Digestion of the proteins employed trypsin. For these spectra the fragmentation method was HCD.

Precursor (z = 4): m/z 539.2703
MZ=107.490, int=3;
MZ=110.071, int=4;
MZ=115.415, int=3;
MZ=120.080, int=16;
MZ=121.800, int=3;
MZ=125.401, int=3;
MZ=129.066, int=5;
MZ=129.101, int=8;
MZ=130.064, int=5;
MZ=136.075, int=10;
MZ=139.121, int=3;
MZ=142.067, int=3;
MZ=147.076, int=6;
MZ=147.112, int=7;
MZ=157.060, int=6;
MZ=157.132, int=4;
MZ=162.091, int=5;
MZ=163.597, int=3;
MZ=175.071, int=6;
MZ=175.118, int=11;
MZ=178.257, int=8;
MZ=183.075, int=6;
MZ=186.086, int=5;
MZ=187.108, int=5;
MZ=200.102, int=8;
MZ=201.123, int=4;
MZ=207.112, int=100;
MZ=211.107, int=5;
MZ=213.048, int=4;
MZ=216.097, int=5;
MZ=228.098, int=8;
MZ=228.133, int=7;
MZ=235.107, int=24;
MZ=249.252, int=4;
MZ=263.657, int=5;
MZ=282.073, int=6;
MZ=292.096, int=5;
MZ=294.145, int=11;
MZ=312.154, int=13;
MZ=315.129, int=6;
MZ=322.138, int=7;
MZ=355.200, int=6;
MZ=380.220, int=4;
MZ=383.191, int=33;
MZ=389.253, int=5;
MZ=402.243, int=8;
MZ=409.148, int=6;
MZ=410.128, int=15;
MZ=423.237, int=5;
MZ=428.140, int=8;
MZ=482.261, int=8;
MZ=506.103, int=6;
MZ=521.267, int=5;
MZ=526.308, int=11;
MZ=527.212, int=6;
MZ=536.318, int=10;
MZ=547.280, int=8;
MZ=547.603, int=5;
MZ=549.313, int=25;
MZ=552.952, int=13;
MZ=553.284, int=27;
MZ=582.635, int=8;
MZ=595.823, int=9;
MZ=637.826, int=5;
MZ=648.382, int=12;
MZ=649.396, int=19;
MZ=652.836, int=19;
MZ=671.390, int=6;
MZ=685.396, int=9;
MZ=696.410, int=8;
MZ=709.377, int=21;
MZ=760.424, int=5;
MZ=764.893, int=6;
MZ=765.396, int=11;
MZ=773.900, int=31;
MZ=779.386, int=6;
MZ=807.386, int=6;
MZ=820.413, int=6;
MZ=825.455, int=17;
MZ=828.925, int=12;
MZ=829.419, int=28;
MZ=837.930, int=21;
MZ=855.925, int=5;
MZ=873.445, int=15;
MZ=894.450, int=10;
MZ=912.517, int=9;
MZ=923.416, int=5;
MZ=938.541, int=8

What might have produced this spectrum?
- SFSSAQELNDHLEAVHLTR - firm, 99%

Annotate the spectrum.
m/z 110.071: immonium H
m/z 120.080: immonium F
m/z 147.076: internal-SS-CO
m/z 157.060: internal-SS-H2O
m/z 175.071: internal-SS
m/z 175.118: y1+
m/z 200.102: internal-AQ
m/z 207.112: a2+
m/z 228.133: internal-LN
m/z 235.107: b2+
m/z 263.657: y4++
m/z 294.145: a3+
m/z 322.138: b3+
m/z 389.253: y3+
m/z 526.308: y4+
m/z 582.635: y15+++
m/z 595.823: y10++
m/z 652.836: y11++
m/z 696.410: y6+
m/z 709.377: y12++
m/z 764.893: y13-H2O++
m/z 765.396: y13-NH3++
m/z 773.900: y13++
m/z 825.455: y7+
m/z 828.925: y14-H2O++
m/z 829.419: y14-NH3++
m/z 837.930: y14++
m/z 873.445: y15++
m/z 938.541: y8+

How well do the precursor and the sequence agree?
From the calculated m/z, 539.2698, an error of +0.9 ppm follows.

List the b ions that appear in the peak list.
b2 and b3.